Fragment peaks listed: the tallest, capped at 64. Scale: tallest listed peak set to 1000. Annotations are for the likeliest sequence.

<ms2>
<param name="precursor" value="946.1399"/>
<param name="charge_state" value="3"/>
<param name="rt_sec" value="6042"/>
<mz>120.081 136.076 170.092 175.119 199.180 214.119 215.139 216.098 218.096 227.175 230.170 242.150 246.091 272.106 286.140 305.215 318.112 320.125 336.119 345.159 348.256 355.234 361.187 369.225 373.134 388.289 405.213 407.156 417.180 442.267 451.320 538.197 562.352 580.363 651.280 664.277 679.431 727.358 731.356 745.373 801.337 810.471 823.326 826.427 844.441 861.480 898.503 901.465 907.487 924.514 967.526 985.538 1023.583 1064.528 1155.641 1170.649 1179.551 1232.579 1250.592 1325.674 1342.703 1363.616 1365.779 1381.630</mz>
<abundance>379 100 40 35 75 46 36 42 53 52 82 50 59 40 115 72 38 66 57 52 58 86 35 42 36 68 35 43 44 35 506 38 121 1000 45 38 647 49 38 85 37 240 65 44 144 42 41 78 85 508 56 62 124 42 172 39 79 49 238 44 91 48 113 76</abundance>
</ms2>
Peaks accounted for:
451.320,y1
580.363,y2
679.431,y3
810.471,y4
924.514,y5
1023.583,y6
1170.649,y7
1342.703,y9
227.175,b2
355.234,b3
442.267,b4
745.373,b7
844.441,b8
901.465,b9
1064.528,b10
1179.551,b11
1250.592,b12
1381.630,b13
562.352,y2-H2O
907.487,y5-NH3
1325.674,y9-NH3
727.358,b7-H2O
826.427,b8-H2O
1232.579,b12-H2O
1363.616,b13-H2O
199.180,a2
214.119,internal VN
216.098,internal QS
218.096,internal NM-CO
242.150,internal LQ
246.091,internal NM
286.140,internal EVG
318.112,internal DAM
320.125,internal GDF
336.119,internal GYD
345.159,internal VNM
361.187,internal FVN
407.156,internal GYDA
417.180,internal MLGD
120.081,immonium F
136.076,immonium Y
305.215,tag ion
Peptide: ILQSSSEVGYDAMLGDFVNMVEK(+304.21)
Confidence: near certain, 99%
Mods: a TMTpro tag on K23
Monoisotopic mass: 2835.3995 Da
Intensity explained: 83%
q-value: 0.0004
Measured neutral mass: 2835.398 Da

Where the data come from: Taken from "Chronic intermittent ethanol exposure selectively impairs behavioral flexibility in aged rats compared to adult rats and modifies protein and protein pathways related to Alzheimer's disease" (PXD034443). Sample source (organism): Rattus norvegicus. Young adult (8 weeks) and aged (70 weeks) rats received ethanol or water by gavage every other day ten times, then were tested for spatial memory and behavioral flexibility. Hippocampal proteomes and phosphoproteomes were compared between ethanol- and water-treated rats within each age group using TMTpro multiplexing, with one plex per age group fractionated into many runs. Sample conditions: material: hippocampus; time: young adult (8 weeks old at start); tmt mix: ethanol gavage and water gavage rats; fraction: 22. enzyme=trypsin. Source instrument: Q Exactive HF.